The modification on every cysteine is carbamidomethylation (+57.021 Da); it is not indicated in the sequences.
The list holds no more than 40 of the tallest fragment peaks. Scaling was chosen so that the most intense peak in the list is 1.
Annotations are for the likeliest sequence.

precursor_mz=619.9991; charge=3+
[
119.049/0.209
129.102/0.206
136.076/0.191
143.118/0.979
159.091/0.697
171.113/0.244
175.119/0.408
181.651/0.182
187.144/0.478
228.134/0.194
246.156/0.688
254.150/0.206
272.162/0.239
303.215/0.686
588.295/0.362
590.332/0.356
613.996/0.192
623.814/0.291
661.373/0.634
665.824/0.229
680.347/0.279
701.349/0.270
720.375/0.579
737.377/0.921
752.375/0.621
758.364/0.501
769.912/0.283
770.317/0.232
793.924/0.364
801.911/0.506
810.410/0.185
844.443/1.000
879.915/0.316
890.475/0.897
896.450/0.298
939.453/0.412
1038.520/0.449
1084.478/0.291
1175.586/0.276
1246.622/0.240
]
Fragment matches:
  175.119 y1 +R
  303.215 y2 +K
  810.410 y6
  939.453 y7 +E
  1038.520 y8 +V
  1175.586 y9 +H
  588.295 y9²⁺
  1246.622 y10 +A
  623.814 y10²⁺
  737.377 y12²⁺ +NI
  793.924 y13²⁺ +I
  844.443 y14²⁺ +T
  171.113 b2 +GI
  272.162 b3 +T
  254.150 b3-H2O
  143.118 a2
  613.996 p-H2O³⁺
  228.134 internal IN
  136.076 imm(Y)
Possible identities: {"GITINIAHVEYQTDKR": 0.99}
Theoretical neutral mass: 1856.9745 Da
Precursor error: +0.5 ppm
Matched intensity: 47%
Backbone bonds with an ion: 10 of 15
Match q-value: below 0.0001
Source protein: Elongation factor Tu (tuf, P9WNN1)
Organism: Mycobacterium tuberculosis
Precursor neutral mass: 1856.975 Da

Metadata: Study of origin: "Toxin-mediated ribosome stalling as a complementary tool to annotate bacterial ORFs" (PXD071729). The material is from Mycobacterium tuberculosis H37Rv. Protease for the digest: trypsin. Instrument used: Orbitrap Eclipse.